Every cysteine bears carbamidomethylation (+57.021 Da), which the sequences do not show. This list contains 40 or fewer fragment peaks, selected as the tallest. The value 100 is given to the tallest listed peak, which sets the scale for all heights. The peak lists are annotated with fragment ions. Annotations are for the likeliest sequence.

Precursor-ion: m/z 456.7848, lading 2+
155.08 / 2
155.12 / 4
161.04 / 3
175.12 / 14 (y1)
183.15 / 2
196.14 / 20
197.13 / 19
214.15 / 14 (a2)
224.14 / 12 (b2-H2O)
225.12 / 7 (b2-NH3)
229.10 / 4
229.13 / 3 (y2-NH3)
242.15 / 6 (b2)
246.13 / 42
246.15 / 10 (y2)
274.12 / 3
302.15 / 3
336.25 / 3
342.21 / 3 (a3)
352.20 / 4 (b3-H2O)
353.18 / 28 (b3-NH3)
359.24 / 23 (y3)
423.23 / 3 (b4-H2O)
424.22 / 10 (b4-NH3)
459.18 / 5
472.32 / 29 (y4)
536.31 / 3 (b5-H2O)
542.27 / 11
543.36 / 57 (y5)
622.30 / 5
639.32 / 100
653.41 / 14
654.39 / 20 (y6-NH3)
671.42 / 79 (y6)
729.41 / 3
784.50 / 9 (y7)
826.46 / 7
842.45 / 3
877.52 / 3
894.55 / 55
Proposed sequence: QLQALLAR, probability 99%
Mods: none
Molecular formula: C40H73N13O11
Precursor error: -0.2 ppm
Explained intensity: 52%
Source protein: Isoform 2 of Synaptopodin (SYNPO, Q8N3V7-2)
Species: Homo sapiens
Observed mass: 911.555 Da
Order taken from the database: none

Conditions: The sample comes from Homo sapiens. The sample: material: kidney glomeruli (laser-microdissected, FFPE biopsy); clinical group: membranous nephropathy. Digestion protease: trypsin. Measurements were performed with Q Exactive as the instrument.